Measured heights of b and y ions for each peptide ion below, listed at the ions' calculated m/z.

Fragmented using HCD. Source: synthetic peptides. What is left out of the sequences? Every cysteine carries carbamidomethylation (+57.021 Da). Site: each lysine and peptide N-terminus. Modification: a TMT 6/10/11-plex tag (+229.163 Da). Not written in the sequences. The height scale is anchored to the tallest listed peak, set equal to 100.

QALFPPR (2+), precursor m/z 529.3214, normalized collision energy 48
175.119|39 y1
272.172|12 y2
358.229|51 b1
369.224|31 y3
429.266|100 b2
516.293|8 y4
542.350|79 b3
629.377|4 y5
689.418|18 b4
700.414|6 y6

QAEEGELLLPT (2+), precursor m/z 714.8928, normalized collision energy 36
217.118|64 y2
330.202|3 y3
358.229|6 b1
429.266|4 b2
558.308|10 b3
687.351|15 b4
744.373|13 b5
873.415|100 b6
986.499|84 b7
1099.583|41 b8
1212.667|8 b9

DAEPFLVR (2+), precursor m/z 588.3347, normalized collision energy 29
175.119|72 y1
274.187|4 y2
345.197|31 b1
387.271|3 y3
416.234|10 b2
545.277|100 b3
631.393|91 y5
642.330|6 b4
760.435|6 y6
789.398|45 b5
831.472|31 y7
902.482|53 b6
1001.551|35 b7

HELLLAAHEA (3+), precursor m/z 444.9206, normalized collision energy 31
184.118|4 b1^2+
248.639|36 b2^2+
305.182|73 b3^2+
356.156|35 y3
361.724|21 b4^2+
367.229|41 b1
418.266|13 b5^2+
427.194|17 y4
453.784|9 b6^2+
496.272|100 b2
498.231|37 y5
609.356|72 b3
611.315|31 y6
722.440|28 b4
724.399|11 y7
835.524|2 b5
906.561|2 b6
977.598|3 b7

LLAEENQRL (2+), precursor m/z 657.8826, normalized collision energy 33
132.102|3 y1
288.203|8 y2
343.254|100 b1
416.262|8 y3
456.338|56 b2
527.375|38 b3
530.305|37 y4
592.335|74 b8^2+
656.418|58 b4
659.347|35 y5
785.461|36 b5
788.390|13 y6
859.427|37 y7
899.504|17 b6
972.511|50 y8
1027.562|8 b7

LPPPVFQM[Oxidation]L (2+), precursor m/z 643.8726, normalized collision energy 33
132.102|1 y1
279.137|63 y2
343.254|65 b1
407.196|8 y3
440.307|23 b2
537.360|2 b3
554.264|6 y4
634.413|1 b4
733.481|100 b5
750.385|1 y6
880.549|31 b6
944.491|3 y8
1008.608|14 b7